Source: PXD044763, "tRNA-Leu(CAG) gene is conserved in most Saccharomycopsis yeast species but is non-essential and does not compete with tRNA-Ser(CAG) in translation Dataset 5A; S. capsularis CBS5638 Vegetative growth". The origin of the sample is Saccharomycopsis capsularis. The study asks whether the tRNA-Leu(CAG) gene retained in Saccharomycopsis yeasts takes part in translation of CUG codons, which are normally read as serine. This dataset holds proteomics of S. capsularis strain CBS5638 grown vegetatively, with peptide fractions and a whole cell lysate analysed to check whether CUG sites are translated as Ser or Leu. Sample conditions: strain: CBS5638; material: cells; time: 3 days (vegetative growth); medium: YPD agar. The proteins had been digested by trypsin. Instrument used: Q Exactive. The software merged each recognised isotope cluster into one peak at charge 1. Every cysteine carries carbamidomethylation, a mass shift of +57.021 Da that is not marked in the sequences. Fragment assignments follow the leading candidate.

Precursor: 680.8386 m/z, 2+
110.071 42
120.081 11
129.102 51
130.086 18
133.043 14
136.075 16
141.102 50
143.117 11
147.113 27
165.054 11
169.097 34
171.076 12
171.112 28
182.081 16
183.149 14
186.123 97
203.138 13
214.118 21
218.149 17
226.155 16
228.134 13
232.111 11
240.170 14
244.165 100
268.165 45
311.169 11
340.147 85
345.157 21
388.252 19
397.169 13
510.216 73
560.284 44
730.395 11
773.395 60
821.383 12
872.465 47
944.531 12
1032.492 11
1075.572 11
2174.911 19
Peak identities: y1 at 147.11 | y2 at 244.17 | y5 at 560.28 | y7 at 773.40 | y8 at 872.47 | y9 at 1032.49 | b2 at 171.11 | b3 at 228.13 | y1-H2O at 129.10 | y1-NH3 at 130.09 | y2-H2O at 226.16 | b4-H2O at 311.17 | a2 at 143.12 | immonium C(cam) at 133.04
Candidate: IGGTCVNVGCVPK
Certainty: near certain, 99%
PTMs: only the fixed ones
Precursor mass error: -0.9 ppm
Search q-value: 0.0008
Order not fixed by the main ion series: I1-G2, N7-V8, G9-V11